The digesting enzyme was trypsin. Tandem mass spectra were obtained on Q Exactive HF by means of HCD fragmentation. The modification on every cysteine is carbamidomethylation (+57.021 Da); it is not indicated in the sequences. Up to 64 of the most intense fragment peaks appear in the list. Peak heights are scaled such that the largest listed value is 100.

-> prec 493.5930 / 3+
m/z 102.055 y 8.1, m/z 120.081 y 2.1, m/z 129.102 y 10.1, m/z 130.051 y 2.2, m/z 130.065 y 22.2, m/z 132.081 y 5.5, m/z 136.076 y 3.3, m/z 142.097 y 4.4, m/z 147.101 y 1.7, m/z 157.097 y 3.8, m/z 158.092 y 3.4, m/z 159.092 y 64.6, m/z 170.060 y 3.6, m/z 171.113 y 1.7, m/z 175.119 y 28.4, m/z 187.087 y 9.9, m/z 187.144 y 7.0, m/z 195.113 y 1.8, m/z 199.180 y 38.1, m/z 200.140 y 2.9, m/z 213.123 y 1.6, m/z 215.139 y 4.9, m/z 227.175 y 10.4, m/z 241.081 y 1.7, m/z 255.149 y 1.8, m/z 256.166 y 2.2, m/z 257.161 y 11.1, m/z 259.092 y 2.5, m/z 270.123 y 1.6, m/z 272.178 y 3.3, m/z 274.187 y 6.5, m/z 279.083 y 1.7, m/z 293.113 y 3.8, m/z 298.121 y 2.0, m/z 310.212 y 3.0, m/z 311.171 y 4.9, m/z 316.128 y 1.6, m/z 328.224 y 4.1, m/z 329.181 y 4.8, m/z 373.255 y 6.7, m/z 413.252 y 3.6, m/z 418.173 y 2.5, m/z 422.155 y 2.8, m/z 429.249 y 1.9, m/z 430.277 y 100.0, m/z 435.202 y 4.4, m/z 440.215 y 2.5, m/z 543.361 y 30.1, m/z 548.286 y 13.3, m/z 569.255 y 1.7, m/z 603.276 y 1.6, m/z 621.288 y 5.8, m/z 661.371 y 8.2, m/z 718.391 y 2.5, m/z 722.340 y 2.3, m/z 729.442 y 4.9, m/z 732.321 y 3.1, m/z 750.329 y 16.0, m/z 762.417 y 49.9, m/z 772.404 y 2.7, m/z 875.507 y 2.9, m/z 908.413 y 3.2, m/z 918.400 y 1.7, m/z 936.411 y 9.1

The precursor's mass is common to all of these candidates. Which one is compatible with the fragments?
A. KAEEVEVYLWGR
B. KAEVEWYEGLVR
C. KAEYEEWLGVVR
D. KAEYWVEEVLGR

Candidate C. Matched b and y ions per candidate: 3 for A, 4 for B, 11 for C and 3 for D.

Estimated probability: 99%
Peaks accounted for:
m/z 102.055: E immonium
m/z 129.102: internal-GV-28
m/z 136.076: Y immonium
m/z 157.097: internal-GV
m/z 158.092: y1-17
m/z 159.092: W immonium
m/z 171.113: internal-LG
m/z 175.119: y1
m/z 200.140: b2
m/z 241.081: internal-EE-18
m/z 256.166: internal-GVV
m/z 257.161: y2-17
m/z 259.092: internal-EE
m/z 274.187: y2
m/z 293.113: internal-EY
m/z 298.121: internal-EW-18
m/z 311.171: b3-18
m/z 316.128: internal-EW
m/z 329.181: b3
m/z 373.255: y3
m/z 413.252: y4-17
m/z 422.155: internal-EYE
m/z 430.277: y4
m/z 543.361: y5
m/z 603.276: b5-18
m/z 621.288: b5
m/z 722.340: a6
m/z 729.442: y6
m/z 732.321: b6-18
m/z 750.329: b6
m/z 908.413: a7
m/z 918.400: b7-18
m/z 936.411: b7